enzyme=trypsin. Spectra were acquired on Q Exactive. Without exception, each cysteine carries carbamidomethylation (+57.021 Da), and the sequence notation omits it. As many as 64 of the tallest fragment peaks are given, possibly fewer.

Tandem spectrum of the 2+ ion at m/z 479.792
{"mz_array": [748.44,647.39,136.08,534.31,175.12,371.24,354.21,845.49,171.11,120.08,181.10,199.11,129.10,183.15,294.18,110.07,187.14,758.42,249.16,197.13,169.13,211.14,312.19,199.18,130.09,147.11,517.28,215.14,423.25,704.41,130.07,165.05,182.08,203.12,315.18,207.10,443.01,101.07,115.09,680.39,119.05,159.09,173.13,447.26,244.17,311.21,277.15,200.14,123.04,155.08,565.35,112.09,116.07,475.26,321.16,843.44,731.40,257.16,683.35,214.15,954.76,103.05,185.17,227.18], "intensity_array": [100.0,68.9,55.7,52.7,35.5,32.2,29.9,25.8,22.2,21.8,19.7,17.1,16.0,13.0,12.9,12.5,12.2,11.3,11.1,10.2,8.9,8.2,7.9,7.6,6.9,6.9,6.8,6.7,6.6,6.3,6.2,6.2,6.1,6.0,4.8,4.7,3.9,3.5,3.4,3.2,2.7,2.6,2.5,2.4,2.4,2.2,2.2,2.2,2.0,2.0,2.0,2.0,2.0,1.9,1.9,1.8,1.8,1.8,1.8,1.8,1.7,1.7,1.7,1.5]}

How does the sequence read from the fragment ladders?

The precursor is at m/z 479.792, its charge is 2+, and its neutral mass is 957.569 Da.

Beginning at water plus a proton (19.018), read the y ions from the C-terminus:
y1 175.12: +156.10 = R
y3 371.24: +196.12 = a gap that could be P + V
y4 534.31: +163.07 = Y
y5 647.39: +113.08 = L/I
y6 748.44: +101.05 = T
y7 845.49: +97.05 = P
The gap from the last y ion to the whole peptide (MH+) is 113.09, which corresponds to L/I

The b ladder begins at 1.007 (a proton) and is read from the N-terminus:
b2 211.14: +210.13 = a gap that could be L/I + P
b3 312.19: +101.05 = T

Combined: LPTLY(196.12 Da)R. These steps give only the mass of each gap. I and L are not distinguished.

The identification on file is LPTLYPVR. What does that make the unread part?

PV accounts for the 196.12 gap (calc. 196.121).
Its calculated mass is 957.565 Da, and the precursor gives 957.569.

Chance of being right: 99%
Peak annotations: 175.12: y1, 371.24: y3, 534.31: y4, 647.39: y5, 748.44: y6, 845.49: y7, 423.25: y7++, 211.14: b2, 312.19: b3, 257.16: y2-NH3, 354.21: y3-NH3, 517.28: y4-NH3, 731.40: y6-NH3, 294.18: b3-H2O, 183.15: a2, 169.13: internal PV-CO, 171.11: internal PT-CO, 181.10: internal PT-H2O, 187.14: internal TL-CO, 197.13: internal PV, 199.11: internal PT, 215.14: internal TL, 249.16: internal LY-CO, 277.15: internal LY, 475.26: internal PTLY, 112.09: imm. R-NH3, 136.08: imm. Y